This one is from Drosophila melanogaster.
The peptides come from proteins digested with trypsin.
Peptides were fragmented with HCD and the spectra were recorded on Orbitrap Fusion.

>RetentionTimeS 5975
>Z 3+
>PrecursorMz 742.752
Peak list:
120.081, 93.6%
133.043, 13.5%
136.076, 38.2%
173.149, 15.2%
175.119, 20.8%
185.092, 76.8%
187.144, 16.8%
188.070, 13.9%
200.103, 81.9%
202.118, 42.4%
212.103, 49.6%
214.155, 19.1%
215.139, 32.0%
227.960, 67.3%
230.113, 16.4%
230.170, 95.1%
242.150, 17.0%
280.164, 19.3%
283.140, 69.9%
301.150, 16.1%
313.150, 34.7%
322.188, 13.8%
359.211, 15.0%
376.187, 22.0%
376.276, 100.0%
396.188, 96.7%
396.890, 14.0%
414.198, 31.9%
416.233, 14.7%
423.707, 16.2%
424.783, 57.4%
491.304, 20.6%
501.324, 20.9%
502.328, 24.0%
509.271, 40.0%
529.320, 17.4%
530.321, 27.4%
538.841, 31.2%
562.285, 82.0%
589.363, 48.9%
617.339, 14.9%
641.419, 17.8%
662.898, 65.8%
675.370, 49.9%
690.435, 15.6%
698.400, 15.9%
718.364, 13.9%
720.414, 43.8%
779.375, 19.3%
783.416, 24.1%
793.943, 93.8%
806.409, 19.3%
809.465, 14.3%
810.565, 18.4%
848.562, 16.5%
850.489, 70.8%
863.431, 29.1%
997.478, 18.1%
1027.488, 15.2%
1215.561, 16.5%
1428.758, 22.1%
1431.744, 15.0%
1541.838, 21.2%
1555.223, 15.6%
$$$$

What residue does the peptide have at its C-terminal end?
Lysine, K.

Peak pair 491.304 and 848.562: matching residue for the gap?
The gap is 357.258, which matches lysine (K) with a TMT 6/10/11-plex tag, residue mass 357.258.

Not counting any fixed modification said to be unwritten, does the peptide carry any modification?
Yes. What should be reported: acetylation on the N-terminus, a TMT 6/10/11-plex tag on K13 and a TMT 6/10/11-plex tag on K15.

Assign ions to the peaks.
376.276 y1, 491.304 y2, 848.562 y3, 424.783 y3^2, 538.841 y5^2, 589.363 y6^2, 662.898 y7^2, 720.414 y8^2, 793.943 y9^2, 850.489 y10^2, 185.092 b2, 313.150 b3, 414.198 b4, 530.321 y5-NH3^2, 396.188 b4-H2O, 509.271 b5-H2O, 187.144 int. TI-CO, 200.103 int. AQ, 202.118 int. QT-CO, 212.103 int. QT-H2O, 215.139 int. TI, 230.113 int. QT, 283.140 int. AQT-H2O, 301.150 int. AQT, 376.187 int. LFD, 120.081 immonium F, 230.170 intact tag

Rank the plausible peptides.
[Acetyl]-AAQTILFDFTLDK[TMT6plex]DK[TMT6plex] (near certain)

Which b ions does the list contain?
b2, b3 and b4.

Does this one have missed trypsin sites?
1 missed: after K13.

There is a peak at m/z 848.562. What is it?
The peak at m/z 848.562 is the ion y3, which here means the last 3 residues (KDK), charge 1+.

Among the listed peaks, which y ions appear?
y1, y2, y3, y5, y6, y7, y8, y9 and y10.